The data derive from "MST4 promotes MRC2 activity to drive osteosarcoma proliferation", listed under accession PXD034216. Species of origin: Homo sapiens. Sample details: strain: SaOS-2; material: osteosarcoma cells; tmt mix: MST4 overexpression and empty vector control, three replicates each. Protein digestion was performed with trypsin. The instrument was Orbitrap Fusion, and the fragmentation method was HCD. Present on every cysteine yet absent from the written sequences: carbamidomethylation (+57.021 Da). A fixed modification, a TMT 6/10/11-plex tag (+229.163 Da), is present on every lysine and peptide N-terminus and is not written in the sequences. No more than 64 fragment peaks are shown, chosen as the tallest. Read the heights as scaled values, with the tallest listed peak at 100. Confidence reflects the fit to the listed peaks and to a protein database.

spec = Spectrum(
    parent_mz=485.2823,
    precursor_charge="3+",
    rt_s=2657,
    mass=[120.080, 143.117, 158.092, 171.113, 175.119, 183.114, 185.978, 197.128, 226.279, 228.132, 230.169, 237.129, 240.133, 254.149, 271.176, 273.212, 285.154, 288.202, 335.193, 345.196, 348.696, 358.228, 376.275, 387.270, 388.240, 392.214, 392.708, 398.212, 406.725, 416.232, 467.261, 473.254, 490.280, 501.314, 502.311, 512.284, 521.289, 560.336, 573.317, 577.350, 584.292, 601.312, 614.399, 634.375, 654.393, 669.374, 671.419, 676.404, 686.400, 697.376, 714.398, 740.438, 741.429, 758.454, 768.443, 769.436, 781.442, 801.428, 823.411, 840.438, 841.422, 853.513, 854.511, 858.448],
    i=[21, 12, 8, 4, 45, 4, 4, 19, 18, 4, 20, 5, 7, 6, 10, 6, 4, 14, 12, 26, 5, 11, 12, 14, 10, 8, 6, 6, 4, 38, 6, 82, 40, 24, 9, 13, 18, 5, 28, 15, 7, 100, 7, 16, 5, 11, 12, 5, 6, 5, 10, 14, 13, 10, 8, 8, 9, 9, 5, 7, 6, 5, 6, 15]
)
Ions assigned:
mz,ion
175.119,y1
288.202,y2
387.270,y3
501.314,y4
614.399,y5
671.419,y6
740.438,y7
853.513,y8
345.196,b1
416.232,b2
473.254,b3
601.312,b4
714.398,b5
840.438,b7
158.092,y1-17
271.176,y2-17
654.393,y6-17
584.292,b4-17
697.376,b5-17
823.411,b7-17
388.240,a2
573.317,a4
686.400,a5
143.117,int GL-28
171.113,int GL
183.114,int IS[-18.0106]
228.132,int LN
240.133,int IS[-18.0106]G
285.154,int GLN
230.169,whole tag
854.511,y8 iso1
Proposed sequence: DAGQIS[-18.0106]GLNVLR (prob. 90%)
Mods: dehydration on S6; Elemental formula: C60[13C]4H109N18[15N]O19; Calculated monoisotopic mass: 1452.8252 Da; Error: -0.1 ppm; Share of listed intensity explained: 60%; Protein's organism: Homo sapiens